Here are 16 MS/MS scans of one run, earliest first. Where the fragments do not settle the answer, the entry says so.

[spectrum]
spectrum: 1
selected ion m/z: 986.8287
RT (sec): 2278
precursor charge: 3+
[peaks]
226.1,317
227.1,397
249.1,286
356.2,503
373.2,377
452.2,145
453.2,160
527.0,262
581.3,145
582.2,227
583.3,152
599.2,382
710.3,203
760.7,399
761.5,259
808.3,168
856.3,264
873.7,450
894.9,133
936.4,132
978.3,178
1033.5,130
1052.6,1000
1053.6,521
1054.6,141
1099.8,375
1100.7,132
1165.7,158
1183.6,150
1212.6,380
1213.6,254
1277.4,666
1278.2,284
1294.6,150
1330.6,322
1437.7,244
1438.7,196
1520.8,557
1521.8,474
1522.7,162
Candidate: YIKPEEPEPEPQPEEIPVKEPEPEK picked at isotope +1 (0.90)
Formula: C134H205N29O46; Backbone bonds with an ion: 10 of 24; Precursor neutral mass: 2957.464 Da (M+1 peak)
Peak annotations:
| m/z | ion |
|---|---|
| 373.2 | y3 |
| 599.2 | y5 |
| 856.3 | y7 |
| 1052.6 | y9 |
| 527.0 | y9^2 |
| 1165.7 | y10 |
| 1294.6 | y11 |
| 1520.8 | y13 |
| 760.7 | y13^2 |
| 873.7 | y15^2 |
| 1099.8 | y19^2 |
| 1277.4 | y22^2 |
| 1212.6 | b10 |
| 1437.7 | b12 |
| 356.2 | y3-NH3 |
| 581.3 | y5-H2O |
| 582.2 | y5-NH3 |
| 249.1 | a2 |
| 710.3 | y6-H2O or b12-H2O^2 |
| 894.9 | b23^3 or y23^3 |
| 1053.6 | y9 isotope |
| 1213.6 | b10 isotope |
| 1438.7 | b12 isotope |
| 1521.8 | y13 isotope |

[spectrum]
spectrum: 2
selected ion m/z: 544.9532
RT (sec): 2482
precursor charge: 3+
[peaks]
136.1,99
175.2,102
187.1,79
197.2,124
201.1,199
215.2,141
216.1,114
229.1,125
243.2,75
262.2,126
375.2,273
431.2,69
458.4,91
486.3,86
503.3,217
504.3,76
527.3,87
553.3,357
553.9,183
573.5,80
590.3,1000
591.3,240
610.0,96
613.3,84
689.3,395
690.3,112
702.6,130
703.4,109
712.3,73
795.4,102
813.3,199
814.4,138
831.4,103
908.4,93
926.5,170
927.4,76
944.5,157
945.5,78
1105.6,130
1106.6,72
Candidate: Q(+0.98)LDEKDTLVSQLSR (0.95)
Formula: C68H117N19O27; Precursor error: +0.7 ppm; Backbone bonds with an ion: 8 of 13; Precursor neutral mass: 1631.838 Da
Peak annotations:
| m/z | ion |
|---|---|
| 175.2 | y1 |
| 262.2 | y2 |
| 375.2 | y3 |
| 503.3 | y4 |
| 590.3 | y5 |
| 689.3 | y6 |
| 243.2 | b2 |
| 831.4 | b7 |
| 944.5 | b8 |
| 486.3 | y4-NH3 |
| 712.3 | b6-H2O |
| 813.3 | b7-H2O |
| 926.5 | b8-H2O |
| 215.2 | a2 |
| 504.3 | y4 isotope |
| 591.3 | y5 isotope |
| 690.3 | y6 isotope |
| 945.5 | b8 isotope |

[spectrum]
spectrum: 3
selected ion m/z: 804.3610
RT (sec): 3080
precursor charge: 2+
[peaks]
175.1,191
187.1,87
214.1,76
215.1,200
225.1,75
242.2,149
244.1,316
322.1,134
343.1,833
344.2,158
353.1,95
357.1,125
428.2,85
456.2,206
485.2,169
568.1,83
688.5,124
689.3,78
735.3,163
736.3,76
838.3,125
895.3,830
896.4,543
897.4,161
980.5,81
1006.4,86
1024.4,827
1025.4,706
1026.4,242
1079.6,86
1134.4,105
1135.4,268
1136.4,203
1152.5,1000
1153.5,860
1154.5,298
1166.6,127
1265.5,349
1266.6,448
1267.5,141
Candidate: VDQLQEGCSYYFR (0.99)
Formula: C71H102N18O23S; Precursor error: -0.7 ppm; Backbone bonds with an ion: 10 of 12; Precursor neutral mass: 1606.707 Da
Peak annotations:
| m/z | ion |
|---|---|
| 175.1 | y1 |
| 322.1 | y2 |
| 485.2 | y3 |
| 735.3 | y5 |
| 838.3 | y6 |
| 895.3 | y7 |
| 1024.4 | y8 |
| 1152.5 | y9 |
| 1265.5 | y10 |
| 215.1 | b2 |
| 343.1 | b3 |
| 456.2 | b4 |
| 1006.4 | y8-H2O |
| 1134.4 | y9-H2O |
| 1135.4 | y9-NH3 |
| 688.5 | y11-H2O^2 |
| 187.1 | a2 |
| 428.2 | a4 |
| 736.3 | y5 isotope |
| 896.4 | y7 isotope |
| 1136.4 | y9-NH3 isotope |
| 1153.5 | y9 isotope |

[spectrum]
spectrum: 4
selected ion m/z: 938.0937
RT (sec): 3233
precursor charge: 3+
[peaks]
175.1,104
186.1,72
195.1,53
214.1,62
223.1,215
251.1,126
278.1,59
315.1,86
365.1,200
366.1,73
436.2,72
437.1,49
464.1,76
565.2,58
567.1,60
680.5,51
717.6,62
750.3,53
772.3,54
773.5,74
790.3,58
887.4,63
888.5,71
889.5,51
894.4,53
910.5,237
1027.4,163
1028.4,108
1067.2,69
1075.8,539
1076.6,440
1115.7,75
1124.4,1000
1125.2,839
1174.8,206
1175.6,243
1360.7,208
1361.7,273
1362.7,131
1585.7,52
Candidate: SYNVTPPPIEESHPYYQ(+0.98)EIYNDR (0.85) or other (0.15)
Formula: C127H178N30O43; Precursor error: -2.5 ppm; Backbone bonds with an ion: 11 of 22; Precursor neutral mass: 2811.259 Da
Peak annotations:
| m/z | ion |
|---|---|
| 175.1 | y1 |
| 567.1 | y4 |
| 680.5 | y5 |
| 1361.7 | y10 |
| 1585.7 | y12 |
| 1027.4 | y16^2 |
| 1075.8 | y17^2 |
| 1124.4 | y18^2 |
| 1174.8 | y19^2 |
| 251.1 | b2 |
| 365.1 | b3 |
| 464.1 | b4 |
| 565.2 | b5 |
| 1115.7 | y18-H2O^2 |
| 223.1 | a2 |
| 436.2 | a4 |
| 1362.7 | y10 isotope |

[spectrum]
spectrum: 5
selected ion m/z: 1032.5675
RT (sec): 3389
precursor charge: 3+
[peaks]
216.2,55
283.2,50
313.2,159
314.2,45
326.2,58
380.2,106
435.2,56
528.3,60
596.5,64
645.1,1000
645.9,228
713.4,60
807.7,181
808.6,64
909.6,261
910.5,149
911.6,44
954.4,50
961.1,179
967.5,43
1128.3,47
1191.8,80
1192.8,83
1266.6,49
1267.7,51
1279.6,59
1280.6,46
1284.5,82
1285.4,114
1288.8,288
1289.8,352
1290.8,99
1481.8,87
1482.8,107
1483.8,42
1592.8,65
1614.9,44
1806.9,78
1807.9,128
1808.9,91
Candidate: unidentified
Precursor neutral mass: 3094.681 Da

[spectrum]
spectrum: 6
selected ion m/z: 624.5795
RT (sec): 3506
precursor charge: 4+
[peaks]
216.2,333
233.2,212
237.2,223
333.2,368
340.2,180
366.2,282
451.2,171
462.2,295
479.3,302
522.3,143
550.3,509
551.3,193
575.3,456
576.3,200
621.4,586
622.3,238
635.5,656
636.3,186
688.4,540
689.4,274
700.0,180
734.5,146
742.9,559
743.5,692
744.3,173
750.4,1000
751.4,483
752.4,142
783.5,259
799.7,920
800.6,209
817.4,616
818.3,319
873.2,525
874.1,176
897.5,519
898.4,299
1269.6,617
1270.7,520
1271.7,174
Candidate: VHELAAEFISKPQ(+0.98)NLEILEGEK (0.50) or VHELAAEFISKPQN(+0.98)LEILEGEK (0.45)
Precursor neutral mass: 2494.289 Da
Peak annotations for the first candidate:
| m/z | ion |
|---|---|
| 333.2 | y3 |
| 462.2 | y4 |
| 575.3 | y5 |
| 688.4 | y6 |
| 817.4 | y7 |
| 700.0 | y12^2 |
| 743.5 | y13^2 |
| 873.2 | y15^2 |
| 237.2 | b2 |
| 366.2 | b3 |
| 479.3 | b4 |
| 550.3 | b5 |
| 621.4 | b6 |
| 750.4 | b7 |
| 897.5 | b8 |
| 783.5 | b14^2 |
| 734.5 | y13-H2O^2 |
| 451.2 | a4 |
| 522.3 | a5 |
| 799.7 | y21^3 or y14^2 |
| 551.3 | b5 isotope |
| 576.3 | y5 isotope |
| 622.3 | b6 isotope |
| 689.4 | y6 isotope |
| 751.4 | b7 isotope |
| 818.3 | y7 isotope |
| 898.4 | b8 isotope |

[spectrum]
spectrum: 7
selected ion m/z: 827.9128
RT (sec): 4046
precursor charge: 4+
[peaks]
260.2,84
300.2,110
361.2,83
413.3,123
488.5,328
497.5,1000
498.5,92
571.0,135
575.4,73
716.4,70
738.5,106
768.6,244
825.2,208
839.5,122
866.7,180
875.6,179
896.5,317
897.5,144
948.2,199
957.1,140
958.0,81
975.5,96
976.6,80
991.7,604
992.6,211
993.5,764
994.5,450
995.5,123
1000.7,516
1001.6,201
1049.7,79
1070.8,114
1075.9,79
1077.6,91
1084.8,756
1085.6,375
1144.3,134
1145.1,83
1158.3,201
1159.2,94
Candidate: AEVLIHNNADGTYHITYSPAFPGTYTITIK picked at isotope +1 (0.25) or AEVLIHN(+0.98)NADGTYHITYSPAFPGTYTITIK (0.25) or AEVLIHNN(+0.98)ADGTYHITYSPAFPGTYTITIK (0.20) or other (0.30)
Precursor neutral mass: 3307.622 Da (M+1 peak)
Peak annotations for the first candidate:
| m/z | ion |
|---|---|
| 260.2 | y2 |
| 361.2 | y3 |
| 575.4 | y5 |
| 738.5 | y6 |
| 839.5 | y7 |
| 896.5 | y8 |
| 993.5 | y9 |
| 497.5 | y9^2 |
| 571.0 | y10^2 |
| 300.2 | b3 |
| 413.3 | b4 |
| 1077.6 | b10 |
| 768.6 | b14^2 |
| 825.2 | b15^2 |
| 875.6 | b16^2 |
| 957.1 | b17^2 |
| 1000.7 | b18^2 |
| 1084.8 | b20^2 |
| 1158.3 | b21^2 |
| 866.7 | b16-H2O^2 |
| 948.2 | b17-H2O^2 |
| 991.7 | b18-H2O^2 |
| 897.5 | y8 isotope |
| 994.5 | y9 isotope |

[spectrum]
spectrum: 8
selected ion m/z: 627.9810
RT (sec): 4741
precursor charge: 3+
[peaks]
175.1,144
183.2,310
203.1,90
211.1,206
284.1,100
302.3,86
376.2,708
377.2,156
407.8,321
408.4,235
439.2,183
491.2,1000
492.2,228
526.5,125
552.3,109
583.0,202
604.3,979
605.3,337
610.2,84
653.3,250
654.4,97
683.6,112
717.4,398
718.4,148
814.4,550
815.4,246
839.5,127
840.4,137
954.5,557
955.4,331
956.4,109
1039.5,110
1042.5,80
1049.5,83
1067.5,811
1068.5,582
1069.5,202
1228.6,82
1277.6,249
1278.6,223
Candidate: DSVTLHWDLPLIDGGSR picked at isotope +1 (0.70) or other (0.30)
Precursor neutral mass: 1880.921 Da (M+1 peak)
Peak annotations:
| m/z | ion |
|---|---|
| 175.1 | y1 |
| 376.2 | y4 |
| 491.2 | y5 |
| 604.3 | y6 |
| 717.4 | y7 |
| 814.4 | y8 |
| 407.8 | y8^2 |
| 1042.5 | y10 |
| 1228.6 | y11 |
| 683.6 | y12^2 |
| 840.4 | y15^2 |
| 203.1 | b2 |
| 653.3 | b6 |
| 839.5 | b7 |
| 954.5 | b8 |
| 1067.5 | b9 |
| 583.0 | b10^2 |
| 1277.6 | b11 |
| 284.1 | b3-H2O |
| 1049.5 | b9-H2O |
| 377.2 | y4 isotope |
| 492.2 | y5 isotope |
| 605.3 | y6 isotope |
| 654.4 | b6 isotope |
| 718.4 | y7 isotope |
| 815.4 | y8 isotope |
| 955.4 | b8 isotope |
| 1068.5 | b9 isotope |
| 1278.6 | b11 isotope |

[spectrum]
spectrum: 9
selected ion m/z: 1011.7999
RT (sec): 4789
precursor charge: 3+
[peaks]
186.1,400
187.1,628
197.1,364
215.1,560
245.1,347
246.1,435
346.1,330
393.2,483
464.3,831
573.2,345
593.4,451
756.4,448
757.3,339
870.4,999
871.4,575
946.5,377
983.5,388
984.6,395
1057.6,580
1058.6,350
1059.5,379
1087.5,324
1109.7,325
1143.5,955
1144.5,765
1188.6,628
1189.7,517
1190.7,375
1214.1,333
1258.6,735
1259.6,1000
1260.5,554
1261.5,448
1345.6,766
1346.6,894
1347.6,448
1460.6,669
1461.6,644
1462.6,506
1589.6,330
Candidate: no peptide assigned
Precursor neutral mass: 3032.378 Da

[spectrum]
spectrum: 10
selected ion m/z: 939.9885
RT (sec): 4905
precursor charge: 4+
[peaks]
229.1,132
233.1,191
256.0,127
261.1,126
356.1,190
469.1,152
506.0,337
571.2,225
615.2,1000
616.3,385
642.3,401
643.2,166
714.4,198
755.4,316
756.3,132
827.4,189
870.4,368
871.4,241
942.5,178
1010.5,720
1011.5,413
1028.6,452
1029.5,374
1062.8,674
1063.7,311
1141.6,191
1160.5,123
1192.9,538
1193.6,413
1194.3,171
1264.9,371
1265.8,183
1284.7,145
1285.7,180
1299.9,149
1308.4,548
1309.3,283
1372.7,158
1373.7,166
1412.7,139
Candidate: RGDEIALDASISGSPYPTITWIKDENVIVPEEIK picked at isotope +1 (0.80) or other (0.20)
Precursor neutral mass: 3755.925 Da (M+1 peak)
Peak annotations:
| m/z | ion |
|---|---|
| 615.2 | y5 |
| 714.4 | y6 |
| 827.4 | y7 |
| 1284.7 | y11 |
| 1412.7 | y12 |
| 1192.9 | y20^2 |
| 1264.9 | y22^2 |
| 1308.4 | y23^2 |
| 571.2 | b5 |
| 642.3 | b6 |
| 755.4 | b7 |
| 870.4 | b8 |
| 1028.6 | b10 |
| 1141.6 | b11 |
| 1285.7 | b13 |
| 1372.7 | b14 |
| 1010.5 | b10-H2O |
| 1062.8 | y18^2 or y29^3 |
| 616.3 | y5 isotope |
| 643.2 | b6 isotope |
| 756.3 | b7 isotope |
| 871.4 | b8 isotope |
| 1011.5 | b10-H2O isotope |
| 1029.5 | b10 isotope |
| 1373.7 | b14 isotope |

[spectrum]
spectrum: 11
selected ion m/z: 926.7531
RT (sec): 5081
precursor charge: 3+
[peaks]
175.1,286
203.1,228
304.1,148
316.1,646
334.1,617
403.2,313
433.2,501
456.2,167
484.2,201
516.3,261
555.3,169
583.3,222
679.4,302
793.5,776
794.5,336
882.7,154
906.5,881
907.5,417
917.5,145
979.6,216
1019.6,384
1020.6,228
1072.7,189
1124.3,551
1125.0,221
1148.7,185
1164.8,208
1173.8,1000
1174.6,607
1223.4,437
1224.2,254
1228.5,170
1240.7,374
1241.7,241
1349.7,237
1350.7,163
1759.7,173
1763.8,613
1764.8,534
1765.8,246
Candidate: DSMVVCWGHPDSDGGSEIINYIVER (0.99)
Formula: C119H180N32O41S2; Precursor error: -1.8 ppm; Backbone bonds with an ion: 17 of 24; Precursor neutral mass: 2777.237 Da
Peak annotations:
| m/z | ion |
|---|---|
| 175.1 | y1 |
| 304.1 | y2 |
| 403.2 | y3 |
| 516.3 | y4 |
| 679.4 | y5 |
| 793.5 | y6 |
| 906.5 | y7 |
| 1019.6 | y8 |
| 1148.7 | y9 |
| 1349.7 | y12 |
| 1763.8 | y16 |
| 882.7 | y16^2 |
| 979.6 | y18^2 |
| 1072.7 | y19^2 |
| 1124.3 | y20^2 |
| 1173.8 | y21^2 |
| 1223.4 | y22^2 |
| 203.1 | b2 |
| 334.1 | b3 |
| 433.2 | b4 |
| 1759.7 | b17 |
| 1164.8 | y21-H2O^2 |
| 316.1 | b3-H2O |
| 794.5 | y6 isotope |
| 907.5 | y7 isotope |
| 1020.6 | y8 isotope |
| 1350.7 | y12 isotope |
| 1764.8 | y16 isotope |

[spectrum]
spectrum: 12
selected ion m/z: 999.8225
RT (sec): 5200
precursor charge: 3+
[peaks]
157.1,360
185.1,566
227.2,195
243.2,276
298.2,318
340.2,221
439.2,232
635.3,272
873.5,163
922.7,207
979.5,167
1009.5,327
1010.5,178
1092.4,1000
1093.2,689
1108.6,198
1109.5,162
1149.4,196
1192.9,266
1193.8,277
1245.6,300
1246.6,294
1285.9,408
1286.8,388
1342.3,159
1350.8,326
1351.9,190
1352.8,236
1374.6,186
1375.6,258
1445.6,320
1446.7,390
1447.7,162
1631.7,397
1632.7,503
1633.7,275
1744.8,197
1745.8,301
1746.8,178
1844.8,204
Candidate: ALLEGESNPEIVIWAEHVEN(+0.98)MPSEFR (0.75) or other (0.25)
Precursor neutral mass: 2996.446 Da
Peak annotations:
| m/z | ion |
|---|---|
| 635.3 | y5 |
| 1010.5 | y8 |
| 1109.5 | y9 |
| 1246.6 | y10 |
| 1375.6 | y11 |
| 1446.7 | y12 |
| 1632.7 | y13 |
| 1745.8 | y14 |
| 873.5 | y14^2 |
| 1844.8 | y15 |
| 922.7 | y15^2 |
| 979.5 | y16^2 |
| 1092.4 | y18^2 |
| 1149.4 | y19^2 |
| 1192.9 | y20^2 |
| 1285.9 | y22^2 |
| 1350.8 | y23^2 |
| 185.1 | b2 |
| 298.2 | b3 |
| 157.1 | a2 or y1-H2O |
| 1447.7 | y12 isotope |
| 1633.7 | y13 isotope |
| 1746.8 | y14 isotope |

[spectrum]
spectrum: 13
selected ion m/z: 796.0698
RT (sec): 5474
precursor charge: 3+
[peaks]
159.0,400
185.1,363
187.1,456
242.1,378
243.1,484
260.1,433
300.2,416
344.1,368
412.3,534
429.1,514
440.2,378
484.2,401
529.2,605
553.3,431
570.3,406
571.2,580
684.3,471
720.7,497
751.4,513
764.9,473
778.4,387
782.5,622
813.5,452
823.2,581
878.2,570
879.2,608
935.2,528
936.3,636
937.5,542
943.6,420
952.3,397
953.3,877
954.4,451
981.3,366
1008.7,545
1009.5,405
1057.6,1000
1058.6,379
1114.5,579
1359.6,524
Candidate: SN(-17.03)GELSLSRESEGQKNVSSIPGK (0.50) or other (0.50)
Precursor neutral mass: 2385.188 Da
Peak annotations:
| m/z | ion |
|---|---|
| 1057.6 | y10 |
| 1114.5 | y11 |
| 952.3 | y18^2 |
| 1008.7 | y19^2 |
| 185.1 | b2 |
| 242.1 | b3 |
| 484.2 | b5 |
| 571.2 | b6 |
| 684.3 | b7 |
| 943.6 | b18^2 |
| 1058.6 | y10 isotope |

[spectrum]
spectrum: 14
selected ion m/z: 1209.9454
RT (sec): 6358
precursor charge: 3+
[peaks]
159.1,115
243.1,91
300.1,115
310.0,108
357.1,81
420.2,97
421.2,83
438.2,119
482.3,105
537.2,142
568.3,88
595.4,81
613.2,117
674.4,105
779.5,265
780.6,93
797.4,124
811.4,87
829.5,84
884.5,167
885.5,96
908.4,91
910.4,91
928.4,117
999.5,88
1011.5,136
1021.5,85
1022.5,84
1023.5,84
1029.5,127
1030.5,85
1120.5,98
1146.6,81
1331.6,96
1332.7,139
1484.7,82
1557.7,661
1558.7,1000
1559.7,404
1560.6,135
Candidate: LGELTVTDVTPNSVGLSWTVPEGQFDSFIVQYK picked at isotope +1 (0.70) or LGELTVTDVTPN(+0.98)SVGLSWTVPEGQFDSFIVQYK (0.10) or LGELTVTDVTPNSVGLSWTVPEGQ(+0.98)FDSFIVQYK (0.10)
Precursor neutral mass: 3626.814 Da (M+1 peak)
Peak annotations for the first candidate:
| m/z | ion |
|---|---|
| 310.0 | y2 |
| 438.2 | y3 |
| 537.2 | y4 |
| 797.4 | y6 |
| 884.5 | y7 |
| 999.5 | y8 |
| 1146.6 | y9 |
| 1331.6 | y11 |
| 1557.7 | y13 |
| 779.5 | y13^2 |
| 300.1 | b3 |
| 613.2 | b6 |
| 928.4 | b9 |
| 1029.5 | b10 |
| 420.2 | y3-H2O |
| 595.4 | b6-H2O |
| 811.4 | b8-H2O |
| 910.4 | b9-H2O |
| 1011.5 | b10-H2O |
| 159.1 | immonium W |
| 885.5 | y7 isotope |
| 1030.5 | b10 isotope |

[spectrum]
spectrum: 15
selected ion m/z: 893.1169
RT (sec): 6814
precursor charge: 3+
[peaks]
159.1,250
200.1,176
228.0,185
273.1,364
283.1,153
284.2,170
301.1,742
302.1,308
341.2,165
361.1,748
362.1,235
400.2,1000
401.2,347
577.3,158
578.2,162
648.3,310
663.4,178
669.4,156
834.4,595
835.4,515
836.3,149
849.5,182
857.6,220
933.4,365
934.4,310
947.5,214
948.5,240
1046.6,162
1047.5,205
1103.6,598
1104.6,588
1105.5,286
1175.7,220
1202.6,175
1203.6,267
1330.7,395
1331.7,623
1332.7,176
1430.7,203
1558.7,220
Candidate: NWVPTAYTWGAVGAVGLVWATDWR picked at isotope +1 (0.85) or other (0.15)
Formula: C128H178N32O32; Backbone bonds with an ion: 11 of 23; Precursor neutral mass: 2676.329 Da (M+1 peak)
Peak annotations:
| m/z | ion |
|---|---|
| 361.1 | y2 |
| 577.3 | y4 |
| 648.3 | y5 |
| 834.4 | y6 |
| 1046.6 | y8 |
| 1103.6 | y9 |
| 1202.6 | y10 |
| 1330.7 | y12 |
| 301.1 | b2 |
| 400.2 | b3 |
| 669.4 | b6 |
| 283.1 | b2-H2O |
| 284.2 | b2-NH3 |
| 273.1 | a2 |
| 933.4 | y7 or b8 |
| 159.1 | immonium W |
| 362.1 | y2 isotope |
| 401.2 | b3 isotope |

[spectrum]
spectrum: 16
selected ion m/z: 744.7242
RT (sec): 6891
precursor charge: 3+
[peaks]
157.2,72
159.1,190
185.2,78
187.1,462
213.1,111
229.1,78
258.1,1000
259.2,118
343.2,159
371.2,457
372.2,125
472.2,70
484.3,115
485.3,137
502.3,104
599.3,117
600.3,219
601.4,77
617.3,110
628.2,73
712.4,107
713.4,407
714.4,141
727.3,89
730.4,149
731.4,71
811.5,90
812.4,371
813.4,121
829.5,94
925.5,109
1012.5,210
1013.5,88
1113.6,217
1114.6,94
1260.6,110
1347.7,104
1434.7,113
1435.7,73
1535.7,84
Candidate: DAAIIDVT(-18.01)SSFTSLVLDNVNR (0.30) or DAAIID(-18.01)VTSSFTSLVLDNVNR (0.20) or DAAIIDVTS(-18.01)SFTSLVLDNVNR (0.15) or DAAIIDVTSS(-18.01)FTSLVLDNVNR (0.10) or other (0.25)
Precursor neutral mass: 2231.151 Da
Peak annotations for the first candidate:
| m/z | ion |
|---|---|
| 502.3 | y4 |
| 617.3 | y5 |
| 730.4 | y6 |
| 829.5 | y7 |
| 472.2 | y8^2 |
| 187.1 | b2 |
| 258.1 | b3 |
| 371.2 | b4 |
| 484.3 | b5 |
| 599.3 | b6 |
| 157.2 | y1-H2O |
| 485.3 | y4-NH3 |
| 600.3 | y5-NH3 |
| 712.4 | y6-H2O |
| 713.4 | y6-NH3 |
| 811.5 | y7-H2O |
| 812.4 | y7-NH3 |
| 925.5 | y8-NH3 |
| 1012.5 | y9-NH3 |
| 1434.7 | y13-NH3 |
| 159.1 | a2 |
| 343.2 | a4 |
| 372.2 | b4 isotope |
| 601.4 | y5-NH3 isotope |
| 714.4 | y6-NH3 isotope |
| 731.4 | y6 isotope |
| 813.4 | y7-NH3 isotope |
| 1013.5 | y9-NH3 isotope |
| 1435.7 | y13-NH3 isotope |

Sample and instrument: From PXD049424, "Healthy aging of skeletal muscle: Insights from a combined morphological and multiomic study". Species sampled: Homo sapiens. Peptides were produced with trypsin as the protease. Instrument: Orbitrap Fusion Lumos; fragmentation: HCD. Fragment masses are of low resolution, good to about 0.5 m/z.